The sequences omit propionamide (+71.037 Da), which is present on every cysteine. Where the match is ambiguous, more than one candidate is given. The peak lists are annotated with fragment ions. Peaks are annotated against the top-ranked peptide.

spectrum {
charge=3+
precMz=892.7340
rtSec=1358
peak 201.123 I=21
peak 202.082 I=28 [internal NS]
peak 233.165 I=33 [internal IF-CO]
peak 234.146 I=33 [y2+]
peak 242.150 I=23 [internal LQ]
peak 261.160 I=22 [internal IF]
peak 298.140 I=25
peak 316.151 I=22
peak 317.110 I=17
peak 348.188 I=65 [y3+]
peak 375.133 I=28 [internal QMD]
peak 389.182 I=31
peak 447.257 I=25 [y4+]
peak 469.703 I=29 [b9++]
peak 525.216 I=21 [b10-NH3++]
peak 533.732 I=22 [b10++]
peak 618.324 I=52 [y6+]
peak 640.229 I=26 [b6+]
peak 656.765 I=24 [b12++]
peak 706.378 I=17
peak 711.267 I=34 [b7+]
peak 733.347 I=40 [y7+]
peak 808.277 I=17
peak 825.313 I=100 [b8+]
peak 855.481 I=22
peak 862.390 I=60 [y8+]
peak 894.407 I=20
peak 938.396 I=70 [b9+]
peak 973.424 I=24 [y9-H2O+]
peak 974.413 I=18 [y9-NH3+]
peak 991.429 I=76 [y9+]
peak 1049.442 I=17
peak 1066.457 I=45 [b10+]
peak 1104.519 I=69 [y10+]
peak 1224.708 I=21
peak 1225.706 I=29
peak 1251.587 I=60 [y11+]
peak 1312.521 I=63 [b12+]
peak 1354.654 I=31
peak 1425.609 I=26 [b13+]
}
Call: SAHDNDANLQMDIFLEEDGNVNSK (99%)
PTMs: none | Chemical formula: C110H170N32O44S | Monoisotopic mass: 2675.1769 Da | Matched intensity: 79% | Bond coverage: 15 of 23 | From protein: Coagulation factor XIII A chain (F13A1, P00488) | Species: Homo sapiens | Measured neutral mass: 2675.180 Da | Residues the ladder does not order: S1-D6, M11-D12, G19-N20, S23-K24

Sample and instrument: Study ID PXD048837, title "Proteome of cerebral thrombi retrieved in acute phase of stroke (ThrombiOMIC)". The sample was obtained from Homo sapiens. The sample: material: cerebral thrombus; clinical group: acute ischemic stroke with large vessel occlusion; treatment: mechanical thrombectomy; extract: gel portion 130-40 kDa, in-gel tryptic digest. Digest: trypsin. The instrument in this experiment was Q Exactive; ions were fragmented by HCD.